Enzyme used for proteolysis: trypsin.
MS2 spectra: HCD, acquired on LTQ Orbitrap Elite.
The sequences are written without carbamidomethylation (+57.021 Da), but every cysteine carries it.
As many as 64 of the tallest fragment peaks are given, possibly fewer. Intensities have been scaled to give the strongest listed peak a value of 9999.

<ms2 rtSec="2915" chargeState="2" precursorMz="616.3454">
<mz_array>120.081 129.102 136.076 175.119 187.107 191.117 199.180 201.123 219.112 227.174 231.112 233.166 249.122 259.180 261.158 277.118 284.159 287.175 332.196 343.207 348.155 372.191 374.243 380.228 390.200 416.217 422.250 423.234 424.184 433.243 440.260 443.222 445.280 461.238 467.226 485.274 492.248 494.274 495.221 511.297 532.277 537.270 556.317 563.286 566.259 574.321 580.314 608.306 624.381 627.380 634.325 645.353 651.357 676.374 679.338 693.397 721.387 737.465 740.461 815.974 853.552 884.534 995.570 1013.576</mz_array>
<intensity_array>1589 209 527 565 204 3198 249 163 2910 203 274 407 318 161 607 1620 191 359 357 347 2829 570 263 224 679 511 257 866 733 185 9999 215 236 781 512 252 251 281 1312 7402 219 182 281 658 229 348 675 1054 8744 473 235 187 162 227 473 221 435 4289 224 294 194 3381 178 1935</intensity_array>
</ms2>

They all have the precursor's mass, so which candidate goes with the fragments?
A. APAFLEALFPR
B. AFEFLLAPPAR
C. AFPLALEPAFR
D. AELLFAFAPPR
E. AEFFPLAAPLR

B, that is, AFEFLLAPPAR. Match counts for b and y ions: 1 for A, 13 for B, 3 for C, 4 for D and 5 for E.

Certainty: almost certain
Assignments: {"F immonium": 120.081, "y1": 175.119, "a2": 191.117, "internal LL-CO": 199.180, "b2": 219.112, "internal LL": 227.174, "internal FL-CO": 233.166, "internal FE-CO": 249.122, "internal FL": 261.158, "internal FE": 277.118, "y3": 343.207, "b3": 348.155, "internal EFL-H2O": 372.191, "internal FLL": 374.243, "internal EFL": 390.200, "y4-H2O": 422.250, "y4-NH3": 423.234, "internal FEF": 424.184, "y4": 440.260, "internal FLLA": 445.280, "a4": 467.226, "y5-NH3": 494.274, "b4": 495.221, "y5": 511.297, "internal FEFL": 537.270, "a5": 580.314, "b5": 608.306, "y6": 624.381, "a6": 693.397, "b6": 721.387, "y7": 737.465, "y8": 884.534, "y9-H2O": 995.570, "y9": 1013.576}